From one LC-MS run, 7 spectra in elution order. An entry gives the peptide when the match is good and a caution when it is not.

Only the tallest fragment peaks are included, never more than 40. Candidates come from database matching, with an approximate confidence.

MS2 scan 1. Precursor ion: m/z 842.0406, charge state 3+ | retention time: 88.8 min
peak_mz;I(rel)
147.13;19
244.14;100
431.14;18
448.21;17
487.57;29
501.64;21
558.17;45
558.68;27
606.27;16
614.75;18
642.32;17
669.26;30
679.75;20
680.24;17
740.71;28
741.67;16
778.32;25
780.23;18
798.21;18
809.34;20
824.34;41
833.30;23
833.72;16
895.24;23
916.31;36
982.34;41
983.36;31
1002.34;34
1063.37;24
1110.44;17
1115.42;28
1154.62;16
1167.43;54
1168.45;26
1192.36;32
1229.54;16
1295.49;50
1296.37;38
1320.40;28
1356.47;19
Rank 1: M[Oxidation]C[Carbamidomethyl]NIC[Carbamidomethyl]HGLLIQGQSC[Carbamidomethyl]ETC[Carbamidomethyl]GIR as its M+1 isotope [90%]
Explained peaks:
  448.21 y7++
  501.64 b8++
  558.17 b9++
  606.27 y5
  614.75 b10++
  809.34 y14-NH3++ or y14-H2O++
  895.24 y7
  982.34 y8
  983.36 y8 13C
  1002.34 b8
  1110.44 y9
  1115.42 b9
  1167.43 y10
  1168.45 y10 13C
  1295.49 y11
  1296.37 y11 13C
  1356.47 b11

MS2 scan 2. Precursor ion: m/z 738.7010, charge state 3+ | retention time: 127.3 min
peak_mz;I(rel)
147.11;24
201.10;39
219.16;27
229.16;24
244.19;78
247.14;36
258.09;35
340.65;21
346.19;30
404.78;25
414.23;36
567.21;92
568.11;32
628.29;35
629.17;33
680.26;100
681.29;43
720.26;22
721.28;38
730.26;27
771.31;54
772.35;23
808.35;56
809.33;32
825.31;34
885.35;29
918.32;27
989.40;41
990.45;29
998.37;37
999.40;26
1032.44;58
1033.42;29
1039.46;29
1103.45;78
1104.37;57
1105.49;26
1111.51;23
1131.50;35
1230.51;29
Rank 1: HTDNVIQW[Trp->Kynurenin]LNAM[Oxidation]DEIGLPK [90%]
Explained peaks:
  147.11 y1
  244.19 y2
  340.65 b6++
  404.78 b7++
  414.23 y4
  567.21 b5
  568.11 b5 13C
  680.26 b6
  681.29 b6 13C
  771.31 y7
  772.35 y7 13C
  808.35 b7
  809.33 b7 13C
  918.32 y8
  989.40 y9
  990.45 y9 13C
  998.37 b8
  999.40 b8 13C
  1039.46 y18++
  1103.45 y10
  1104.37 y10 13C
  1111.51 b9

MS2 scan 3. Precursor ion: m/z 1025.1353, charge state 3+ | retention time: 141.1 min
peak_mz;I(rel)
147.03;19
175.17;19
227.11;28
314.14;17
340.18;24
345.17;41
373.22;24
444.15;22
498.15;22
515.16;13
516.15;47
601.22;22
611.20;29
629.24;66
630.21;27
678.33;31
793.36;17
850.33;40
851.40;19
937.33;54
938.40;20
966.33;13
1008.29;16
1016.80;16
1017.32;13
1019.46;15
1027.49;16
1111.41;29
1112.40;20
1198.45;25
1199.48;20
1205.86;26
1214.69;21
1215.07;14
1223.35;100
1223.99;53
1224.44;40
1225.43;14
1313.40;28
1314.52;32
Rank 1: SDSPEIPFQAATGSSDGLDSSSSGN[Deamidated]SFVGLR [90%]
Explained peaks:
  345.17 y3
  444.15 y4
  498.15 b5-H2O
  516.15 b5
  601.22 a6
  611.20 b6-H2O
  629.24 b6
  630.21 b6 13C
  678.33 y6
  793.36 y7
  850.33 y8
  851.40 y8 13C
  937.33 y9
  966.33 y20++
  1016.80 b21-H2O++ or b21-NH3++
  1111.41 y11
  1198.45 y12
  1199.48 y12 13C
  1223.35 y25++
  1313.40 y13

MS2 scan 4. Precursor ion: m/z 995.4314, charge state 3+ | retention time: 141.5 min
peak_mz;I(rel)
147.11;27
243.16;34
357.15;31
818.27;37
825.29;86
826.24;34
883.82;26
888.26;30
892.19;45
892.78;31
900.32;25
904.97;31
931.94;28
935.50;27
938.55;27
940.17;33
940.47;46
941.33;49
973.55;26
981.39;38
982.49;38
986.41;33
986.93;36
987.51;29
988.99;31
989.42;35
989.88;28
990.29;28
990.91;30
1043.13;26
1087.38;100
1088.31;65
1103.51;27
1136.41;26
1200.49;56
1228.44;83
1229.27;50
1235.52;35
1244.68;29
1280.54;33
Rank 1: C[Carbamidomethyl]PVC[Carbamidomethyl]C[Carbamidomethyl]STFTDLEANQLFDPM[Oxidation]TGTFR as its M+1 isotope [85%] or something else [15%]
Explained peaks:
  357.15 b3
  825.29 y7
  826.24 y7 13C
  883.82 b15-H2O++ or b15-NH3++
  892.19 b15++
  940.47 y8
  986.93 y17++
  989.42 prec-H2O+++
  1087.38 y9
  1088.31 y9 13C
  1200.49 y10
  1228.44 b10
  1229.27 b10 13C

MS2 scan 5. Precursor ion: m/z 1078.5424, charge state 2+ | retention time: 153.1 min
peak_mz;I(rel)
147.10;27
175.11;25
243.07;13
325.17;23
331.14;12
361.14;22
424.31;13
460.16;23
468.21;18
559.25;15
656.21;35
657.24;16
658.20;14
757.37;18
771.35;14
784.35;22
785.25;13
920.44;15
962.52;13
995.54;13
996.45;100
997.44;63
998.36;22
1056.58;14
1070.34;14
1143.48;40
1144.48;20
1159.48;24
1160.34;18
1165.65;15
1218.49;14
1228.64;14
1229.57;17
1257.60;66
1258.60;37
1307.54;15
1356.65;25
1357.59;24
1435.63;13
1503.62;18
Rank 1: LLYDM[Oxidation]FVNFPDQPVVWR as its M+1 isotope [99%]
Explained peaks:
  175.11 y1
  361.14 y2
  460.16 y3
  559.25 y4
  656.21 y5
  657.24 y5 13C
  771.35 a6
  784.35 y6
  785.25 y6 13C
  996.45 y8
  997.44 y8 13C
  1143.48 y9
  1144.48 y9 13C
  1159.48 b9
  1160.34 b9 13C
  1257.60 y10
  1258.60 y10 13C
  1356.65 y11
  1357.59 y11 13C
  1503.62 y12

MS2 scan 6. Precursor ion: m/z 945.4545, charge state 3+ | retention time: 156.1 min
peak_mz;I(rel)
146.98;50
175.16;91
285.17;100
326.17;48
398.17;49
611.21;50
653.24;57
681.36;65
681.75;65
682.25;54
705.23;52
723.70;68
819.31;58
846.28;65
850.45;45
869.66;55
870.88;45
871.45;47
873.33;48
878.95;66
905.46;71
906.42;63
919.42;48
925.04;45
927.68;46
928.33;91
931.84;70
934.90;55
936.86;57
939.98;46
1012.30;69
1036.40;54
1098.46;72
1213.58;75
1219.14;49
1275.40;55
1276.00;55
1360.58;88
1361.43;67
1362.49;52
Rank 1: FHLDLTHPVEDGIFDSGN[Deamidated]FEQFLR [55%] or FHLDLTHPVEDGIFDSGNFEQ[Deamidated]FLR [30%] or something else [15%]
These differ only in where the modification sits.
Explained peaks for the first candidate:
  175.16 y1
  285.17 b2
  398.17 b3
  681.36 b12++
  1098.46 y9
  1213.58 y10
  1219.14 y21++
  1276.00 y22++
  1360.58 y11
  1361.43 y11 13C

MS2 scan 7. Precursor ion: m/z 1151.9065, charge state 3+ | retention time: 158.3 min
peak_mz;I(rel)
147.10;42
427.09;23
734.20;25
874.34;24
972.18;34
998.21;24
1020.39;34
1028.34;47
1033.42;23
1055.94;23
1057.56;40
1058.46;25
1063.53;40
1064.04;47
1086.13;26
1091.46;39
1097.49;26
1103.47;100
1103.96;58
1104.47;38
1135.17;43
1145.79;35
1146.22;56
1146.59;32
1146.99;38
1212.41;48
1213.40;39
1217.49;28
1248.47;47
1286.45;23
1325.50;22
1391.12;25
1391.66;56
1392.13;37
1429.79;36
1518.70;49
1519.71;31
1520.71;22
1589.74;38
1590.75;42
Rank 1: LSGDWNPLHIDPDFASVAGFEKPILHGLC[Carbamidomethyl]TF [90%]
Explained peaks:
  427.09 y3
  734.20 y6
  874.34 b16-H2O++
  972.18 b27+++
  1020.39 b9
  1057.56 y9
  1058.46 y9 13C
  1063.53 b29+++
  1103.47 y20++
  1135.17 b21++
  1146.22 prec-H2O+++
  1217.49 y22++
  1248.47 b11
  1286.45 y23++
  1391.66 y25++
  1518.70 y13
  1519.71 y13 13C
  1589.74 y14

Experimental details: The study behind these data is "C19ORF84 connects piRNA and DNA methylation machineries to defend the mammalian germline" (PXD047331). Sample organism: Mus musculus. Protease used: trypsin. Fragment spectra were generated by HCD and measured on Orbitrap Fusion Lumos. Fragments were measured at unit resolution, so match them within 0.5 m/z.